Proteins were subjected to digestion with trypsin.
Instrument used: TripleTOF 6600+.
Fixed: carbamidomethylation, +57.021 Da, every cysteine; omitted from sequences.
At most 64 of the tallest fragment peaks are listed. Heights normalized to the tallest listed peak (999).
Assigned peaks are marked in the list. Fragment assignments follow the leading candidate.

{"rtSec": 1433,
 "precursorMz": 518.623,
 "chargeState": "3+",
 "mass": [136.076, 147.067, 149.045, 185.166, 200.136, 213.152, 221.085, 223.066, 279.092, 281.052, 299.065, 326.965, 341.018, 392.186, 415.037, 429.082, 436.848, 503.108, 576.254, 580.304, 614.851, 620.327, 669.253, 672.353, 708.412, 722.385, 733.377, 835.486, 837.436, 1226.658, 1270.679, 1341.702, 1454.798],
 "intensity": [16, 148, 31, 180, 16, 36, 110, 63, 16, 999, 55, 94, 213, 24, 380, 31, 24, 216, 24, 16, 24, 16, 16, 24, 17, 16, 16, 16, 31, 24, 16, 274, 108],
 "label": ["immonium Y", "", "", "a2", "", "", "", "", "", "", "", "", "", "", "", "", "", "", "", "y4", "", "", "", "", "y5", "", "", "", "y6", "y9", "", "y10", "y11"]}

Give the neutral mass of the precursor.
Using (m/z − 1.00728) × 3, the mass is 1552.847 Da.

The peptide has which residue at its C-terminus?
R, arginine.

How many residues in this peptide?
It contains 12 residues.

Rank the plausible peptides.
VIDYLIEKEYLR - 0.99

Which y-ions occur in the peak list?
y4, y5, y6, y9, y10 and y11.